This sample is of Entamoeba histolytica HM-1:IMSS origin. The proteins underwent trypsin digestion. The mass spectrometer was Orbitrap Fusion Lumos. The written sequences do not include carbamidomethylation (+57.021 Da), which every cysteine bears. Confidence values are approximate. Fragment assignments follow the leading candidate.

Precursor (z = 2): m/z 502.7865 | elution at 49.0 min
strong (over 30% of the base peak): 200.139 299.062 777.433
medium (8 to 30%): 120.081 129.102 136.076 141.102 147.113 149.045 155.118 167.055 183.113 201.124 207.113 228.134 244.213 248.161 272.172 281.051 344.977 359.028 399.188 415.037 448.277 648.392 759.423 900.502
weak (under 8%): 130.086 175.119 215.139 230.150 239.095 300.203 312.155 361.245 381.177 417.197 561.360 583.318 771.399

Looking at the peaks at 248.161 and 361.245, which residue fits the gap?
It works out to 113.084, which fits leucine or isoleucine (L/I) (residue mass 113.084).

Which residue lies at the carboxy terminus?
Lysine [K].

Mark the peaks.
129.102 is y1-H2O; 130.086 is y1-NH3; 147.113 is y1; 183.113 is int(SL-H2O); 200.139 is a2; 201.124 is int(SL); 215.139 is int(IT); 228.134 is b2; 230.150 is y2-H2O; 248.161 is y2; 361.245 is y3; 417.197 is int(ESLS); 448.277 is y4; 561.360 is y5; 648.392 is y6; 759.423 is y7-H2O; 777.433 is y7

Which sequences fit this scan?
NIESLSITK 0.99

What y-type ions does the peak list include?
y1, y2, y3, y4, y5, y6 and y7.